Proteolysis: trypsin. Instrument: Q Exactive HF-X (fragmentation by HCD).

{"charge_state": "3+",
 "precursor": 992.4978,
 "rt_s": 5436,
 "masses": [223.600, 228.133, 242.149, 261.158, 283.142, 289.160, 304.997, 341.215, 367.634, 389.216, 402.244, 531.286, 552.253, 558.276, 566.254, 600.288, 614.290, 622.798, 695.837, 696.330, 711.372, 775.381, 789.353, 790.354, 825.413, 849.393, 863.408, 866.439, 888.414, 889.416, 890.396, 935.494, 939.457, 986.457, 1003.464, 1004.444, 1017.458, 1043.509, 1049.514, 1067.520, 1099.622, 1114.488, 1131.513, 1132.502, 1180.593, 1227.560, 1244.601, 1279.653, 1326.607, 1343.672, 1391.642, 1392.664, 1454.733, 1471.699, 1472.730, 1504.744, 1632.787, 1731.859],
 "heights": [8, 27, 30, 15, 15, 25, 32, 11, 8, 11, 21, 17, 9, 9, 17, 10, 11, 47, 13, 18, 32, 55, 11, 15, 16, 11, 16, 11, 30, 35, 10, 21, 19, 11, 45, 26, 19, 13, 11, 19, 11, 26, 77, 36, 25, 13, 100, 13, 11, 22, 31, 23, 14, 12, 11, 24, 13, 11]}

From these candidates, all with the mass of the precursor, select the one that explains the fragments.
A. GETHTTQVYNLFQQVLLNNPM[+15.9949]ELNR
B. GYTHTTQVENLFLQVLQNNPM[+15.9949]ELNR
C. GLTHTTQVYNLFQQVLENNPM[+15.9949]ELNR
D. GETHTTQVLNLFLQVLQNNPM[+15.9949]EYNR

Option B. Looking at matched b and y ions, we get 15 for A, 20 for B, 9 for C and 1 for D.

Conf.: 0.99
Ion assignments: 289.160 -> y2, 402.244 -> y3, 531.286 -> y4, 775.381 -> y6, 889.416 -> y7, 1003.464 -> y8, 1343.672 -> y11, 789.353 -> b7, 888.414 -> b8, 1017.458 -> b9, 1131.513 -> b10, 566.254 -> b10^2+, 1244.601 -> b11, 622.798 -> b11^2+, 1391.642 -> b12, 696.330 -> b12^2+, 1504.744 -> b13, 1632.787 -> b14, 1731.859 -> b15, 866.439 -> b15^2+, 711.372 -> y6-64, 825.413 -> y7-64, 939.457 -> y8-64, 1067.520 -> y9-64, 1114.488 -> b10-17, 1227.560 -> b11-17, 614.290 -> b11-17^2+, 1392.664 -> b24-17^2+, 228.133 -> int(QV), 242.149 -> int(LQ), 261.158 -> int(LF), 341.215 -> int(LQV), 389.216 -> int(FLQ)